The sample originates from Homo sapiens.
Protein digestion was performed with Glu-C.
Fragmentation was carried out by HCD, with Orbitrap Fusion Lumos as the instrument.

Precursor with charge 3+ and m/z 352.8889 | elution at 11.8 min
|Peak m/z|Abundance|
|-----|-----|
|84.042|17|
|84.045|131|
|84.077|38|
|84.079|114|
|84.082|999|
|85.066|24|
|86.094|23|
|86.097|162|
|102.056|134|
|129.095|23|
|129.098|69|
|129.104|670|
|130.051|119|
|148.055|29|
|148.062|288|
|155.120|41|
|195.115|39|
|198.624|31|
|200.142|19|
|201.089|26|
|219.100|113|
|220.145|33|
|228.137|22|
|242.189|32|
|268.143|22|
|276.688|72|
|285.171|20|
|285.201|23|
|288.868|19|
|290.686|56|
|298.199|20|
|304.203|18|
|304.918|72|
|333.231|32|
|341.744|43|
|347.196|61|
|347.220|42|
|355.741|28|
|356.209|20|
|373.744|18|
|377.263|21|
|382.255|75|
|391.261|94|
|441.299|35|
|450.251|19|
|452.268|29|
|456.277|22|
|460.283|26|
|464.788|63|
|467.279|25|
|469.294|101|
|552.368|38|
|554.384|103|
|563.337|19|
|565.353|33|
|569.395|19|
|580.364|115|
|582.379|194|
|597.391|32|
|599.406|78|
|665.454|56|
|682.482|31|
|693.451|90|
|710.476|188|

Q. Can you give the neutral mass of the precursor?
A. 1055.645 Da = 3 × (m/z − 1.00728).

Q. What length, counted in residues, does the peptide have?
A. The peptide has 9 residues.

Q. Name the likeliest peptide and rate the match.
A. KQRALIKAE
Match confidence: 99%

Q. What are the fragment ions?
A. 84.05 -> immonium E-H2O; 84.08 -> immonium K-NH3; 86.10 -> immonium L/I; 102.06 -> immonium E; 130.05 -> y1-H2O; 148.06 -> y1; 198.62 -> b3-NH3^2; 201.09 -> y2-H2O; 219.10 -> y2; 290.69 -> b5-NH3^2; 347.20 -> y3; 347.22 -> precursor-NH3^3; 355.74 -> b6^2; 356.21 -> int. QRA; 456.28 -> y8-NH3^2; 460.28 -> y4; 464.79 -> y8^2; 467.28 -> b4-NH3; 469.29 -> int. QRAL; 569.40 -> a5; 580.36 -> b5-NH3; 597.39 -> b5; 682.48 -> a6; 693.45 -> b6-NH3; 710.48 -> b6

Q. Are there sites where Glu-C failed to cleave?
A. No site was missed.

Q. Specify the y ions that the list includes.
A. y1, y2, y3, y4 and y8.

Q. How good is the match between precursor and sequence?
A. The m/z should be 352.8890 in theory, so the error is -0.2 ppm.

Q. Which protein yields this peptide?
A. Serine/threonine-protein kinase PRP4 homolog (PRP4K, Q13523), residues 111 to 119.